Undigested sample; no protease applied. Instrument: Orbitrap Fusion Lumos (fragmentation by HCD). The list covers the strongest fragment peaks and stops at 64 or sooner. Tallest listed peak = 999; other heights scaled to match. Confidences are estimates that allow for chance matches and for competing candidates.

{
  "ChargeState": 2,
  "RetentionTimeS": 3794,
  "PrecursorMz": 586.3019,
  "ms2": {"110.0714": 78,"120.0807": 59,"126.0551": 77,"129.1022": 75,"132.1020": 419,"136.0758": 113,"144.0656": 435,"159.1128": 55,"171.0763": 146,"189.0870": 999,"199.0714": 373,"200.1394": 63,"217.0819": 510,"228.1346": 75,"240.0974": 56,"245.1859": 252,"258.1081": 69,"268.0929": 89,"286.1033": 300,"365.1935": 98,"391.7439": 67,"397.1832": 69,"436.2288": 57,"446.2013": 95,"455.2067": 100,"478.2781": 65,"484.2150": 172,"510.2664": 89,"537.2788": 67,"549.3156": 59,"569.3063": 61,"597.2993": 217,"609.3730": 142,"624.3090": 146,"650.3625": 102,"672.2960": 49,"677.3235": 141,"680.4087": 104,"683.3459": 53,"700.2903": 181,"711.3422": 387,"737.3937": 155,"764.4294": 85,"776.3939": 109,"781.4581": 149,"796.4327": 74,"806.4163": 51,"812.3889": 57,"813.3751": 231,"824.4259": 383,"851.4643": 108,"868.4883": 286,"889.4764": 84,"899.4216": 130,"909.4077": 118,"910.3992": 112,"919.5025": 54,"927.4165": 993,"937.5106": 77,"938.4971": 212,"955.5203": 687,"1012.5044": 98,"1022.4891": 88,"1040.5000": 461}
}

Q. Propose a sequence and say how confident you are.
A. DTSSTAHLNLI
Assignment confidence: 99%

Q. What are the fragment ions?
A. {"110.0714": "Imm-H", "132.1020": "y_1", "189.0870": "a_2", "199.0714": "b_2-H2O", "200.1394": "int. LN-CO", "217.0819": "b_2", "228.1346": "int. LN", "245.1859": "y_2", "286.1033": "b_3-H2O", "365.1935": "int. HLN", "397.1832": "int. STAH", "436.2288": "int. AHLN", "455.2067": "b_9-H2O++", "478.2781": "int. HLNL", "609.3730": "y_5", "672.2960": "a_7", "680.4087": "y_6", "700.2903": "b_7", "764.4294": "y_7-NH3", "781.4581": "y_7", "813.3751": "b_8", "851.4643": "y_8-NH3", "868.4883": "y_8", "899.4216": "a_9", "909.4077": "b_9-H2O", "927.4165": "b_9", "937.5106": "y_9-H2O", "938.4971": "y_9-NH3", "955.5203": "y_9", "1012.5044": "a_10", "1022.4891": "b_10-H2O", "1040.5000": "b_10"}

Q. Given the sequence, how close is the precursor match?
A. The theoretical value, m/z 586.3013, yields a relative error of +1.0 ppm.

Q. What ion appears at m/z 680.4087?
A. The ion y_6 accounts for m/z 680.4087: the last 6 residues (AHLNLI), charge 1+.

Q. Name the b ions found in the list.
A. b2, b7, b8, b9 and b10.